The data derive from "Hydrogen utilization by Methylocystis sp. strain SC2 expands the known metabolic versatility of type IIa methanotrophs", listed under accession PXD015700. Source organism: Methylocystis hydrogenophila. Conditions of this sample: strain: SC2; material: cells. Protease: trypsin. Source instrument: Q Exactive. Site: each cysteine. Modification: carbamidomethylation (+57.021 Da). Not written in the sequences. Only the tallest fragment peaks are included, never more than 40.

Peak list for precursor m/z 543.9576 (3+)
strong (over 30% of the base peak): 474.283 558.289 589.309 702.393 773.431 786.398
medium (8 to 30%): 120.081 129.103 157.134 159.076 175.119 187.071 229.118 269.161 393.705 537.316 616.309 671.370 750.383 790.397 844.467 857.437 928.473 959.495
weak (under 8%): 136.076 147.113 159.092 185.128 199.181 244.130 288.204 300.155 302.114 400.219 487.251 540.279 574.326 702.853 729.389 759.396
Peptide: KDGVSAIDAAIDWLR
Chance of being right: 99%
Molecular formula: C72H116N20O23; Intensity explained: 84%; Backbone bonds with an ion: 12 of 14; From protein: Arginine--tRNA ligase (argS, A0ABX6EDL2); Location: 275-289; Residues whose order the peaks leave open: K1-D2, G3-V4
Fragment assignments: y4 589.31, y5 702.39, y3 474.28, b6 558.29, b8 786.40, y6 773.43, y8 959.50, y1 175.12, b10 928.47, b9 857.44, y7 844.47, int(ID) 229.12, int(AI-CO) 157.13, b7 671.37, int(DA) 187.07, b8^2 393.71, int(SA) 159.08, y2 288.20, b6-H2O 540.28, imm(W) 159.09, b2 244.13, b5 487.25, int(AID) 300.16, int(AI) 185.13, b4 400.22, int(DW) 302.11